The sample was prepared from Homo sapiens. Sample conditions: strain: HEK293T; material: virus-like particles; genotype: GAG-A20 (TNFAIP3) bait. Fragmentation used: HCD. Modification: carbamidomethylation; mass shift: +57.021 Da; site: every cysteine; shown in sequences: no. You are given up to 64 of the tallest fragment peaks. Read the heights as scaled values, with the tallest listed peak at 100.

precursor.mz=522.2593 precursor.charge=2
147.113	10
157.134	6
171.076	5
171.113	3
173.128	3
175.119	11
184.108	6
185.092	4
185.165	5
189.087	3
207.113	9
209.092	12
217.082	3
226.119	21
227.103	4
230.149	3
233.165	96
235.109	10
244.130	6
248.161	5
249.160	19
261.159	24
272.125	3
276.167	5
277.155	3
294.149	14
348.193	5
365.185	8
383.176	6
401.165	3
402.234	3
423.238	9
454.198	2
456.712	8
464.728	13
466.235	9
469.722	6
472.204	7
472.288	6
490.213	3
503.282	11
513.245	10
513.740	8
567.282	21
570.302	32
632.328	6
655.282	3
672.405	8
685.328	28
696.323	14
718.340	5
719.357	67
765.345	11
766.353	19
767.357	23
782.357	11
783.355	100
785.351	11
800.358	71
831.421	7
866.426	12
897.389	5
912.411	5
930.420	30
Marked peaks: 147.113 (y1), 189.087 (internal SE-28), 207.113 (internal FS-28), 217.082 (internal SE), 230.149 (y2-64), 233.165 (a2), 235.109 (internal FS), 261.159 (b2), 294.149 (y2), 348.193 (b3), 365.185 (y3), 383.176 (y7-18^2), 402.234 (y4-64), 456.712 (y8-18^2), 466.235 (y4), 503.282 (y5-64), 513.740 (precursor-17^2), 567.282 (y5), 632.328 (y6-64), 696.323 (y6), 719.357 (y7-64), 765.345 (y7-18), 783.355 (y7), 866.426 (y8-64), 912.411 (y8-18), 930.420 (y8)
Suggested sequence: LFSETTAM(ox)K (99%)
Calculated monoisotopic mass: 1042.5005 Da
Error: +3.4 ppm
Protein's organism: Homo sapiens
Precursor neutral mass: 1042.504 Da
Order not shown by the fragments: none